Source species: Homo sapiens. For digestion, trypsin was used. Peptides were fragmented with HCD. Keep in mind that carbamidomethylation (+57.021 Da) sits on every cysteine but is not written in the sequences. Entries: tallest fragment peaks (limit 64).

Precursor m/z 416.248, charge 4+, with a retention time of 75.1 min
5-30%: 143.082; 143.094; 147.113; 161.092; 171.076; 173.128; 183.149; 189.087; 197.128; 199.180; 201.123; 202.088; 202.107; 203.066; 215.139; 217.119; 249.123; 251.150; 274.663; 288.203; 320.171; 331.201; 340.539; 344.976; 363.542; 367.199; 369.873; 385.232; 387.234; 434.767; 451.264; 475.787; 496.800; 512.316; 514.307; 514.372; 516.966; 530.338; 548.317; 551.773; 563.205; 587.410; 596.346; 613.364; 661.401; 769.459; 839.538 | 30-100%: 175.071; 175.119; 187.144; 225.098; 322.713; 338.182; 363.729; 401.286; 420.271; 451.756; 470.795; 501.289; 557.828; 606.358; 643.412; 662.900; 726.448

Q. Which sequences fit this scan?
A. ISHLPLVEELRSLR
Posterior probability: 99%

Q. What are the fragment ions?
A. 173.128 -> a2+, 175.119 -> y1+, 201.123 -> b2+, 225.098 -> internal-SH, 251.150 -> internal-HL, 274.663 -> b5++, 288.203 -> y2+, 320.171 -> b3-H2O+, 322.713 -> y5++, 331.201 -> b6++, 338.182 -> b3+, 387.234 -> y6++, 451.264 -> b4+, 451.756 -> y7++, 501.289 -> y8++, 514.307 -> y4-NH3+, 516.966 -> y13+++, 548.317 -> b5+, 557.828 -> y9++, 606.358 -> y10++, 661.401 -> b6+, 662.900 -> y11++

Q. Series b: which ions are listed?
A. b2, b3, b4, b5 and b6.